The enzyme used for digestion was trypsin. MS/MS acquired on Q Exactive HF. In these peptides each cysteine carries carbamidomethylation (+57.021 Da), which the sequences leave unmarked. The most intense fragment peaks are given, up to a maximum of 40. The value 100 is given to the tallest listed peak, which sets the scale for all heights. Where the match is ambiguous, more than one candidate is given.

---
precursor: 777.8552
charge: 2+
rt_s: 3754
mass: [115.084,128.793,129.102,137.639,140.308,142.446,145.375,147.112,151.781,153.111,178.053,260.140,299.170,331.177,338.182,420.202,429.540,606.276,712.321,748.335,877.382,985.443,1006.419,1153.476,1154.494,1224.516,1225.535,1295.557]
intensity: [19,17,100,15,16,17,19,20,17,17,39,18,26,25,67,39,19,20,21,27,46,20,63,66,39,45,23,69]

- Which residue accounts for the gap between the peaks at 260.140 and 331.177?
  The two peaks differ by 71.037; this matches alanine (A), residue mass 71.037.

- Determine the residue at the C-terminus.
  Arginine [R].

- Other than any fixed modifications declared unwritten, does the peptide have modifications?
  No, none.

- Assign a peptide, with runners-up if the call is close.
  MKAAFEEAAADMGGR
Reliability: 99%
Runners-up: none

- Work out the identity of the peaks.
  260.140 = b2; 331.177 = b3; 420.202 = y4; 712.321 = y14++; 748.335 = y8; 877.382 = y9; 1006.419 = y10; 1153.476 = y11; 1224.516 = y12; 1295.557 = y13

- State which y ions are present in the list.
  y4, y8, y9, y10, y11, y12, y13 and y14.

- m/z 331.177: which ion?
  m/z: 331.177 | Ion: b3 | Description: the first 3 residues (MKA), charge 1+